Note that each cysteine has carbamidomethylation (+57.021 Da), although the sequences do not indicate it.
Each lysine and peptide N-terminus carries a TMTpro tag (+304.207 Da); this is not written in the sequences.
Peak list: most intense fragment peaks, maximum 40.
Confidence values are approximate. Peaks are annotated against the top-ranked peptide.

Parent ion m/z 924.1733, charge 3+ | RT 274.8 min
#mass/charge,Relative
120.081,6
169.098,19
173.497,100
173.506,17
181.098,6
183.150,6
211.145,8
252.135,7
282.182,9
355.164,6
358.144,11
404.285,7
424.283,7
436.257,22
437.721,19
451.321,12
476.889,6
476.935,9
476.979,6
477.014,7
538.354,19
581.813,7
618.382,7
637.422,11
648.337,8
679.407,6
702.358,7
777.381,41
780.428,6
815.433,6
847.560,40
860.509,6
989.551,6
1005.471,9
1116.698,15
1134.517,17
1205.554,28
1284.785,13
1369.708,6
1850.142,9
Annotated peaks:
777.381 b(4)
847.560 y(5)
1205.554 b(8)
436.257 b(1)
169.098 internal AP
538.354 y(2)
1134.517 b(7)
1116.698 y(8)
1284.785 y(10)
451.321 y(1)
637.422 y(3)
358.144 internal EPM
282.182 internal PAL
1005.471 b(6)
211.145 internal LP
648.337 b(3)
424.283 y(5)(2+)
183.150 internal LP-CO
Likeliest peptide: MPDEPMEAPALPAPTAPIVSK
Confidence in the match: almost certain, 99%
Modified residues: only the fixed ones
Chemical formula: C112[13C]14H206N24[15N]4O36S2
Calculated mass: 2769.4942 Da
Precursor mass error: +1.4 ppm
Matched intensity: 53%
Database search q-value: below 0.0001
Organism: Mus musculus
Measured neutral mass: 2769.498 Da

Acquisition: Origin (species): Mus musculus. Protease for the digest: trypsin. For these measurements the instrument was Orbitrap Fusion and fragmentation was done by HCD.